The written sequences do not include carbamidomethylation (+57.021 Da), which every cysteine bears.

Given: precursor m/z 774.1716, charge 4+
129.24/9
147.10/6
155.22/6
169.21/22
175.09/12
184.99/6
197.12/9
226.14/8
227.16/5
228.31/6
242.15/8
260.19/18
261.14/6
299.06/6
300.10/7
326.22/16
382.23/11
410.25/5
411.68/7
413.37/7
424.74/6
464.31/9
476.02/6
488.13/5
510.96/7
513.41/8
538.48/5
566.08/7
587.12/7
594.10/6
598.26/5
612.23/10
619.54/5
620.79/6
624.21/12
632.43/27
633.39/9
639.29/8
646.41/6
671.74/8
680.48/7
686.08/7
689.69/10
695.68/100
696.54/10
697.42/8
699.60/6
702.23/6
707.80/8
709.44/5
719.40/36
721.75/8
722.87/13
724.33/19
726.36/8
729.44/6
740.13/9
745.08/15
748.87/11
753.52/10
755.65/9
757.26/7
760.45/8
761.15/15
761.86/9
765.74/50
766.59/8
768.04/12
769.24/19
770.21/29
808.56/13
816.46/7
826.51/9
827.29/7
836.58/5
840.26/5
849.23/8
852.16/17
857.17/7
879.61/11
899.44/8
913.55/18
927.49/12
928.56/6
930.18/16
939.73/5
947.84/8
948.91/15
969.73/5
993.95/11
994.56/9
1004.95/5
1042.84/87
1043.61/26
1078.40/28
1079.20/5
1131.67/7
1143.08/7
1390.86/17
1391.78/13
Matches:
1. MAPVEGGLALAPGAGVALKPGGYHLMFLDLK (confident)
Modified residues: none | Elemental formula: C143H229N35O37S2 | Error: +0.6 ppm | Matched intensity: 32% | Bond coverage: 12 of 30 | Order not fixed by the main ion series: M1-P3, E5-A9, G13-V16, L18-K19, P20-H24, L25-D29
Fragment annotation: 147.10: y1 | 175.09: a2 | 260.19: y2 | 300.10: b3 | 695.68: y20³⁺ | 719.40: y21³⁺ | 808.56: b9-H2O | 816.46: y14²⁺ | 826.51: b9 | 852.16: y15²⁺ | 879.61: y7 | 899.44: y27³⁺ | 993.95: y19²⁺ | 1042.84: y20²⁺ | 1078.40: y21²⁺ | 1390.86: y12

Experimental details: The sample was obtained from Methylorubrum extorquens PA1. Experimental condition: strain: PA1; material: bacterial cells; setting: in planta (Arabidopsis thaliana phyllosphere). Digestion of the proteins employed trypsin. The fragmentation method was HCD, and the measurements were made on Orbitrap Fusion. Low-resolution MS/MS; allow 0.5 m/z on fragment masses.